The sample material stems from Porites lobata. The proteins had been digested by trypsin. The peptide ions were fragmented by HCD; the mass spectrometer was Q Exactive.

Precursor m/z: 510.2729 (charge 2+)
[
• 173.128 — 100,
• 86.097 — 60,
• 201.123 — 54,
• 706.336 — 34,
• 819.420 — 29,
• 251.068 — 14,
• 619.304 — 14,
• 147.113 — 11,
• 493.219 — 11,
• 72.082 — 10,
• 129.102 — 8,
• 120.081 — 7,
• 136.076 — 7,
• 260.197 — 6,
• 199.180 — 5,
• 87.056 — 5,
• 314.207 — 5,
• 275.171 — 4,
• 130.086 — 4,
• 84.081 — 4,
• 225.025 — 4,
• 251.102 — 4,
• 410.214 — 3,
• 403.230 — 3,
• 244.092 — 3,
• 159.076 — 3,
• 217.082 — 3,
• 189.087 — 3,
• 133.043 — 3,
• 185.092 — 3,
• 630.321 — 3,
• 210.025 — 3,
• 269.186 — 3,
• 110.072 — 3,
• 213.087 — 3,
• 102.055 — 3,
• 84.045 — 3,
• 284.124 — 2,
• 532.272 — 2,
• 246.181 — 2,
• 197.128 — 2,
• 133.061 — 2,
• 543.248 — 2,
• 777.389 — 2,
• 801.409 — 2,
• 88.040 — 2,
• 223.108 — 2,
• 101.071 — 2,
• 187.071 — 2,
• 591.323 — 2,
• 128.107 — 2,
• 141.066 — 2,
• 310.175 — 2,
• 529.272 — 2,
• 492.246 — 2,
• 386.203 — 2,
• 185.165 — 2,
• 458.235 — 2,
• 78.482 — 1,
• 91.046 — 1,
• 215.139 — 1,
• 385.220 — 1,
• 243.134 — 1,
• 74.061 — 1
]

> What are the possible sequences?
SLLSSEQGAK (99%)

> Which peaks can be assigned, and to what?
immonium E-H2O at 84.05 | immonium K-NH3 at 84.08 | immonium L/I at 86.10 | immonium Q at 101.07 | immonium E at 102.06 | y1-H2O at 129.10 | y1-NH3 at 130.09 | y1 at 147.11 | a2 at 173.13 | internal SE-CO at 189.09 | b2 at 201.12 | internal SE at 217.08 | y3 at 275.17 | b3 at 314.21 | y4-H2O at 385.22 | y4-NH3 at 386.20 | y4 at 403.23 | y8++ at 410.21 | y5 at 532.27 | y6 at 619.30 | y7 at 706.34 | y8-H2O at 801.41 | y8 at 819.42

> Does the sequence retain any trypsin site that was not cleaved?
No missed cleavages.

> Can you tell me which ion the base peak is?
The identity of the m/z 173.128 peak is a2: the first 2 residues (SL), charge 1+, minus CO.

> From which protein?
Serine protease K12H4.7 (PLOB_00012530, A0ABN8NEW1), residues 242 to 251; number of other genes with the same peptide: 1.